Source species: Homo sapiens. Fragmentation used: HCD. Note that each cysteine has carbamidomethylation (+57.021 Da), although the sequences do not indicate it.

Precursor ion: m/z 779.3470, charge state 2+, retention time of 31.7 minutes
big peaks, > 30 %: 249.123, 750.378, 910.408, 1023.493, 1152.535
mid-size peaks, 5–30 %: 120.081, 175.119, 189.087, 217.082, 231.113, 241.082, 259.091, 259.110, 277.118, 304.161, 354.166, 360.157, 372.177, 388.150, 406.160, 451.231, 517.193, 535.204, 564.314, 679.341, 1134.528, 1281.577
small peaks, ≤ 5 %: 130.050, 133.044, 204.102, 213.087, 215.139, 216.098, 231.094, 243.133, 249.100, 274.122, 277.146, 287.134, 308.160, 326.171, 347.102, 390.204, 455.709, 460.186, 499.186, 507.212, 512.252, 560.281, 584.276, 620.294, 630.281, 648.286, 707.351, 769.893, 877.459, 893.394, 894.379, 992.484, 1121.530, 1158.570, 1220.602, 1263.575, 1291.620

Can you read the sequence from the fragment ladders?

Charge 2+ and m/z 779.3470 put the neutral mass of the precursor at 1556.679 Da.

y fragments, read from the C-terminus, starting with one water and one proton (19.018):
y1 175.119: +156.101 = R
y2 304.161: +129.042 = E
y3 451.231: +147.070 = F
y4 564.314: +113.083 = L/I
y5 679.341: +115.027 = D
y6 750.378: +71.037 = A
y7 910.408: +160.030 = C(+57.02)
y8 1023.493: +113.085 = L/I
y9 1152.535: +129.042 = E
y10 1281.577: +129.042 = E
How far from the last y ion to MH+? 276.11 = maybe E + F; order not shown

The b series goes from the N-terminus, and its starting value is a proton (1.007):
b2 277.118: +276.111 = maybe E + F; order not shown
b3 406.160: +129.042 = E
b4 535.204: +129.044 = E
b5 648.286: +113.082 = L/I

Partial sequence: {276.111}EELCADLFER. Leu and Ile weigh the same, so both are written L.

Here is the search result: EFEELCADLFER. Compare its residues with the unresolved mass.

276.111: EF, 276.111 by calculation
The whole peptide comes to 1556.682 Da, against 1556.679 measured.

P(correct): 0.99
Labelled peaks: immonium F = 120.081; immonium C(cam) = 133.044; y1 = 175.119; int EL-CO = 215.139; int EE-H2O = 241.082; int EL = 243.133; a2 = 249.123; int EE = 259.091; b2-H2O = 259.110; int LC = 274.122; b2 = 277.118; y2-NH3 = 287.134; y2 = 304.161; int CAD = 347.102; int EEL-H2O = 354.166; int EEL = 372.177; b3-H2O = 388.150; int LFE = 390.204; b3 = 406.160; y3 = 451.231; y7++ = 455.709; int LCAD = 460.186; a4 = 507.212; y8++ = 512.252; b4-H2O = 517.193; b4 = 535.204; y4 = 564.314; a5 = 620.294; b5-H2O = 630.281; b5 = 648.286; y5 = 679.341; y6 = 750.378; y7 = 910.408; y8 = 1023.493; y9-H2O = 1134.528; y9 = 1152.535; y10-H2O = 1263.575; y10 = 1281.577